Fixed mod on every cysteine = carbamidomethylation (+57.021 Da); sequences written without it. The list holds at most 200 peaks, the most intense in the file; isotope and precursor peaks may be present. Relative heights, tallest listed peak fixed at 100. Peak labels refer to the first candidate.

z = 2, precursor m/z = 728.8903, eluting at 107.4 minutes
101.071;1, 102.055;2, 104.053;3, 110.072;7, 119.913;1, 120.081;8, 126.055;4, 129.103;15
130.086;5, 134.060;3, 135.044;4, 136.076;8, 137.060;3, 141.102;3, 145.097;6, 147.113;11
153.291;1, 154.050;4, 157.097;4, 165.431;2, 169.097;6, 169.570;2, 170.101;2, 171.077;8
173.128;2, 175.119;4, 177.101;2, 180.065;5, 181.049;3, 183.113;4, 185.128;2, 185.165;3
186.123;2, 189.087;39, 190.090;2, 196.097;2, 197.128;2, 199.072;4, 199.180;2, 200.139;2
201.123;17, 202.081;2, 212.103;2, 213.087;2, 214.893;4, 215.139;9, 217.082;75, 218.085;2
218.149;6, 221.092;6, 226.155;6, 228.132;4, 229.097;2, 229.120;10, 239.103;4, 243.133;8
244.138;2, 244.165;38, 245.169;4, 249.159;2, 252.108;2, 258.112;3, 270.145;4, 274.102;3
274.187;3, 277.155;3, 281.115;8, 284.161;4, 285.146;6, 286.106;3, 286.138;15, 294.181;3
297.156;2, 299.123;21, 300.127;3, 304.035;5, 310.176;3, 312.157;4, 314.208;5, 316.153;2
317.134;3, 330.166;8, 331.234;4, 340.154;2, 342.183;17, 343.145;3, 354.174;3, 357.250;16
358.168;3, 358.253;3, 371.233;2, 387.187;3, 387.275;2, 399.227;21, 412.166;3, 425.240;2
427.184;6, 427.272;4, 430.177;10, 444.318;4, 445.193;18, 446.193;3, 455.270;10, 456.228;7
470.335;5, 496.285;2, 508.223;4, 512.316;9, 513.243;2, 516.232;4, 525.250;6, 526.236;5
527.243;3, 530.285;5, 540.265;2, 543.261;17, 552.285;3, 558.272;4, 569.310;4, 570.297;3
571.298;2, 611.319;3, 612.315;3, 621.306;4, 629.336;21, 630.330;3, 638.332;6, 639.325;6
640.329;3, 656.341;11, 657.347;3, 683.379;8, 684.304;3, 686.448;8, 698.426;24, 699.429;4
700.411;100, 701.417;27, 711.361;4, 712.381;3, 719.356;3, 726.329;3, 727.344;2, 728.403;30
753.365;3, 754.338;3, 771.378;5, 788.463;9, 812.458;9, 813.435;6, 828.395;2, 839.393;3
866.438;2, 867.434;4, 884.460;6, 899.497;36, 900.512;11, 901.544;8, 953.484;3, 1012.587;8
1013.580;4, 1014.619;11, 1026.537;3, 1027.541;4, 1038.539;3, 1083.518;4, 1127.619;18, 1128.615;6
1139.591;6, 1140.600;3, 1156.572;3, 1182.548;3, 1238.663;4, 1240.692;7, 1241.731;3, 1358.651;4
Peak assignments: [(217.082, "b2"), (189.087, "a2"), (244.165, "y2"), (899.497, "y8"), (698.426, "y6"), (445.193, "b4"), (1127.619, "y10"), (342.183, "internal PML"), (357.250, "y3"), (129.103, "y1-H2O"), (147.113, "y1"), (455.270, "internal PMLL"), (430.177, "internal SNPM"), (330.166, "b3"), (1012.587, "y9"), (1240.692, "y11"), (456.228, "internal NPML"), (1128.615, "y10 isotope"), (226.155, "y2-H2O"), (427.184, "b4-H2O"), (130.086, "y1-NH3"), (530.285, "a5"), (470.335, "y4"), (699.429, "y6 isotope"), (558.272, "b5"), (312.157, "b3-H2O"), (199.072, "b2-H2O"), (245.169, "y2 isotope"), (446.193, "b4 isotope"), (104.053, "M immonium"), (358.253, "y3 isotope"), (343.145, "internal NPM"), (218.085, "b2 isotope"), (316.153, "internal N(deam)IS"), (540.265, "b5-H2O"), (102.055, "E immonium"), (190.090, "a2 isotope")]
Match: SELN(deam)ISNPMLLPK
Assignment confidence: confident
Mods: deamidation on N4; Molecular formula: C64H109N15O21S; Mass error: +1.2 ppm; Matched intensity: 35%; Protein match: Large ribosomal subunit protein uL5 (rplE, A0AAI8QGK5); Protein positions: 18-30; Precursor neutral mass: 1455.766 Da

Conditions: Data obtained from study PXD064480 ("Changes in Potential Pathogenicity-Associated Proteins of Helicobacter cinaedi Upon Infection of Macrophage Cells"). Sample organism: Helicobacter cinaedi CCUG 18818 = ATCC BAA-847. The sample: strain: ATCC BAA-847. The proteins had been digested by trypsin. Instrument used: Q Exactive HF.